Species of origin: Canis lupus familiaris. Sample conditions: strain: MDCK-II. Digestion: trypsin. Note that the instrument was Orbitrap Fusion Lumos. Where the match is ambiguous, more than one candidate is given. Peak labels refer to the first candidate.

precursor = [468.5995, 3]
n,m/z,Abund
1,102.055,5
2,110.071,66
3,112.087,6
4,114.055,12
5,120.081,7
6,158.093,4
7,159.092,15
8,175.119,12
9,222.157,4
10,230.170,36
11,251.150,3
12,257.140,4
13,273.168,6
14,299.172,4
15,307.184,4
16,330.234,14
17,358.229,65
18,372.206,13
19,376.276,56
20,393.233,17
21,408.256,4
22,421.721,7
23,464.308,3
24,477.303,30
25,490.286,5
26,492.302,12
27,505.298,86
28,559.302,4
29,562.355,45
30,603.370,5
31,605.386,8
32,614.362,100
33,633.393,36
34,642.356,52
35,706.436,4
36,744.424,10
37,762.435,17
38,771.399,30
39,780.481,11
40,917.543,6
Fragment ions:
376.276	y(1)+
562.355	y(2)+
633.393	y(3)+
762.435	y(4)+
358.229	b(1)+
505.298	b(2)+
642.356	b(3)+
771.399	b(4)+
421.721	b(5)++
273.168	y(2)-NH3++
744.424	y(4)-H2O+
330.234	a(1)+
477.303	a(2)+
614.362	a(3)+
102.055	immonium E
110.071	immonium H
120.081	immonium F
159.092	immonium W
230.170	whole tag
Candidate: [+229.1629]-QFHEAWK[+229.1629] (confidence 99%)
Elemental formula: C61[13C]8H100N14[15N]2O15 | Calculated mass: 1402.7763 Da | Precursor error: +0.3 ppm | Share of listed intensity explained: 83% | Bond coverage: 6 of 6 | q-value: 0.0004 | Protein's organism: Canis lupus | Order taken from the database: none